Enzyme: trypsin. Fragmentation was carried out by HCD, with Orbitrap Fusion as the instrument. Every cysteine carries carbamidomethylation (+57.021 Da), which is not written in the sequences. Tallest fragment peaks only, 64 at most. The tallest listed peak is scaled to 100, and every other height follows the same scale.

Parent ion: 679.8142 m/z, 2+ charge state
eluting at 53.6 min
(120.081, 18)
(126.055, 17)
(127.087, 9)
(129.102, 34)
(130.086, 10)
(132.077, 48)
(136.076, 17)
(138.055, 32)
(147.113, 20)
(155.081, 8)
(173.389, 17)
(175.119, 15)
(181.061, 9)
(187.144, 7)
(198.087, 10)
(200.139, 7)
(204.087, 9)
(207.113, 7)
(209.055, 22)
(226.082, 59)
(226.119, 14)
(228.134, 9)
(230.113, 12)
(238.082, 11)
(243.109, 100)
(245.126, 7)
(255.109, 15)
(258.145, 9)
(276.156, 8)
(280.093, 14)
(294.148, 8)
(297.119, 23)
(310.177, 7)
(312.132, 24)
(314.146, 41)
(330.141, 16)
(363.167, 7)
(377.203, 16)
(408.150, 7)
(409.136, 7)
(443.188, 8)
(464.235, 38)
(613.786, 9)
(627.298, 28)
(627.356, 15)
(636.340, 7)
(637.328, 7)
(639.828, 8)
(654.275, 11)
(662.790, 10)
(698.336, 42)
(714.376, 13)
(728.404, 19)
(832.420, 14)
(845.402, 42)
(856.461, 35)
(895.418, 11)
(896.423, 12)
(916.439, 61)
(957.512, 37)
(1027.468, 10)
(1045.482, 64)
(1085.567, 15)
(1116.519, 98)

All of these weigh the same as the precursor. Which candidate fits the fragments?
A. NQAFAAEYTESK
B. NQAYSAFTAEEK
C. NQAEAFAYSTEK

C, peptide NQAEAFAYSTEK.

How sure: 0.99
Fragment assignments: {"b2": 243.109, "y10": 1116.519, "y9": 1045.482, "y8": 916.439, "b2-NH3": 226.082, "y6": 698.336, "y7": 845.402, "b3": 314.146, "y4": 464.235, "y1-H2O": 129.102, "y5": 627.298, "b3-NH3": 297.119, "y1": 147.113, "immonium F": 120.081, "immonium Y": 136.076, "y3": 377.203, "y9-H2O": 1027.468, "y1-NH3": 130.086, "y2-H2O": 258.145, "y11-H2O++": 613.786, "b4": 443.188, "y2": 276.156}